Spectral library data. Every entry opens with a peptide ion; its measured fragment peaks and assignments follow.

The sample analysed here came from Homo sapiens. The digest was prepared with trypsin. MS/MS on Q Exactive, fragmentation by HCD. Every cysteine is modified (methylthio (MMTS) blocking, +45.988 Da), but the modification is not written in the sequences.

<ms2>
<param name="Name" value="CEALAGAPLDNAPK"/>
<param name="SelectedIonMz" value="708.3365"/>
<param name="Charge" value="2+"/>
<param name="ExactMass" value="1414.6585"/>
<masses>110.072 113.060 120.081 122.010 129.054 129.102 131.070 136.075 149.081 155.081 157.133 158.964 175.119 183.149 185.128 186.087 201.086 203.046 211.144 213.087 220.974 244.165 251.052 263.069 270.107 279.046 285.191 296.160 315.203 326.171 349.264 350.084 350.122 372.208 375.237 376.100 429.247 440.213 483.255 489.186 490.262 511.251 533.553 544.273 622.282 646.348 737.381 743.402 754.408 825.449 882.471 883.463 953.492</masses>
<heights>53 54 49 44 47 123 166 65 50 71 147 73 56 37 177 120 48 40 56 39 40 207 398 42 41 999 45 46 65 169 38 784 53 59 54 38 171 145 50 51 51 296 41 44 61 69 47 396 421 53 215 150 224</heights>
<ann>"" "" "" "a1" "" "y1-H2O" "" "" "" "" "internal-AL-CO" "" "" "internal-PL-CO" "internal-AL" "internal-NA" "internal-EA" "" "internal-PL" "" "" "y2" "a2" "" "" "b2" "" "" "y3" "internal-PLD" "" "b3" "" "" "" "" "y4" "internal-PLDN" "" "" "" "internal-PLDNA" "" "y5" "" "" "y7-NH3" "" "y7" "y8" "y9" "" ""</ann>
</ms2>
Confidence: almost certain